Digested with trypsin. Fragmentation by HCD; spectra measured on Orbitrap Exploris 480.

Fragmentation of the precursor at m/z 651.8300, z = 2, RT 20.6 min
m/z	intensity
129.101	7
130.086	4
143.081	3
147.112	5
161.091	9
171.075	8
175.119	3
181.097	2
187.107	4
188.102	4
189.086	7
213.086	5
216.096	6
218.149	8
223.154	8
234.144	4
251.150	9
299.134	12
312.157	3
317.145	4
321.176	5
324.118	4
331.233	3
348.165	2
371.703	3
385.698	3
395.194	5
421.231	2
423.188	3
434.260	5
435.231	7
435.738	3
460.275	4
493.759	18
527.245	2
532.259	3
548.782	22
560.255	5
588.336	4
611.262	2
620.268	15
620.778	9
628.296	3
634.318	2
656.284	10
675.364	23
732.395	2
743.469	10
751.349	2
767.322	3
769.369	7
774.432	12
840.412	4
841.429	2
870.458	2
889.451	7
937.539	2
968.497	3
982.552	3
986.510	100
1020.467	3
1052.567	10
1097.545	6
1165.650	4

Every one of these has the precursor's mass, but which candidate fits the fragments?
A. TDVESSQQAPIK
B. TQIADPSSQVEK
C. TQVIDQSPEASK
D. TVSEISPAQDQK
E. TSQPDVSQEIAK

The peptide is TSQPDVSQEIAK (E).

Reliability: 99%
Explained peaks: 129.101 y1-H2O, 130.086 y1-NH3, 147.112 y1, 161.091 a2, 171.075 b2-H2O, 187.107 int VS, 188.102 int SQ-CO, 189.086 b2, 213.086 int PD, 216.096 int SQ, 218.149 y2, 299.134 b3-H2O, 312.157 int PDV, 317.145 b3, 331.233 y3, 460.275 y4, 493.759 y9++, 527.245 int PDVSQ, 548.782 y10-H2O++, 588.336 y5, 611.262 b6-NH3, 628.296 b6, 656.284 int PDVSQE, 675.364 y6, 774.432 y7, 889.451 y8, 968.497 y9-H2O, 986.510 y9, 1097.545 y10-NH3